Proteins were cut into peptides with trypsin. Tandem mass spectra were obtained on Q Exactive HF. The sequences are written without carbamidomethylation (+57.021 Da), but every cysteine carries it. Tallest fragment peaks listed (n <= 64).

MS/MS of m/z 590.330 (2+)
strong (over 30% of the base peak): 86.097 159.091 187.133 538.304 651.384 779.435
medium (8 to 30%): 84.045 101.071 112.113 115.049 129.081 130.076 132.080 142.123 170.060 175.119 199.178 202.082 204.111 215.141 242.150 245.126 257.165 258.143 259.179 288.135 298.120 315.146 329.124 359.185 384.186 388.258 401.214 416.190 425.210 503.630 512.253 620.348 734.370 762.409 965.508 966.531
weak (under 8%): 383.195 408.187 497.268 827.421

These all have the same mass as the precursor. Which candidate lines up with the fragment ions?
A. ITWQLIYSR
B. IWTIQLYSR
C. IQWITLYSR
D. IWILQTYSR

The peptide is ITWQLIYSR (A).

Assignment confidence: 0.99
Explained peaks:
imm Q-NH3	84.045
imm L/I	86.097
imm Q	101.071
imm W	159.091
y1	175.119
b2	215.141
int QL	242.150
y2-NH3	245.126
int TW	288.135
int WQ	315.146
b3	401.214
y3-NH3	408.187
int TWQ	416.190
y3	425.210
b4-NH3	512.253
y4	538.304
y5	651.384
y6-NH3	762.409
y6	779.435
y7	965.508